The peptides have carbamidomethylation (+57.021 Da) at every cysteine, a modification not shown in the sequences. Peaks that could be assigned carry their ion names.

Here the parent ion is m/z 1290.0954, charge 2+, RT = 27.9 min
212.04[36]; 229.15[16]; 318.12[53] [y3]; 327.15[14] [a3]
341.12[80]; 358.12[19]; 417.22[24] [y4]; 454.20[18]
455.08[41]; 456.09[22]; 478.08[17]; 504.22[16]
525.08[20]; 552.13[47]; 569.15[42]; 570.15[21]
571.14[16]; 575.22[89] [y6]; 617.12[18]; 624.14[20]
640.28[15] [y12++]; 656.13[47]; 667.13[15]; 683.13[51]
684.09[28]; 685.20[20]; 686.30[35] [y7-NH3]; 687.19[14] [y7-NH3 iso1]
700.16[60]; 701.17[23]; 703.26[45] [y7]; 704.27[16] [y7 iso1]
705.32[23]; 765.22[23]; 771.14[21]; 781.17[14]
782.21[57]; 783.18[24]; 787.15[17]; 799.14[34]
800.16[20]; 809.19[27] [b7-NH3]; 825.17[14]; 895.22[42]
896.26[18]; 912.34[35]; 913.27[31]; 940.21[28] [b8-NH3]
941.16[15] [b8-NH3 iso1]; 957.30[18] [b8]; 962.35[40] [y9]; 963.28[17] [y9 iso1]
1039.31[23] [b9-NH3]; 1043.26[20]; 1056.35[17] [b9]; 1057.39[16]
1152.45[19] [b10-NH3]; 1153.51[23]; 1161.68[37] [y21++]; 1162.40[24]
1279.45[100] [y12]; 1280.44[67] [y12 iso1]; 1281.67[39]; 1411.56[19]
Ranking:
1. WAPNENNMVIMPGYCVQGTVGNK: fairly high
Modified residues: only the fixed ones
Calculated monoisotopic mass: 2578.1767 Da
Precursor error: -0.2 ppm
Precursor neutral mass: 2578.176 Da
Order not fixed by the main ion series: W1-A2, P3-M8, I10-M11, P12-Y14, C15-V16, G18-T19, G21-K23

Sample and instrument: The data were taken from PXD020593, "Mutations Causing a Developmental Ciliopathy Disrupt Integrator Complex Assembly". Organisms in this study: Drosophila melanogaster and Homo sapiens. Recorded for this sample: strain: S2. The peptides result from digestion with trypsin. Acquired on Orbitrap Fusion. Fragment masses are of low resolution, good to about 0.5 m/z.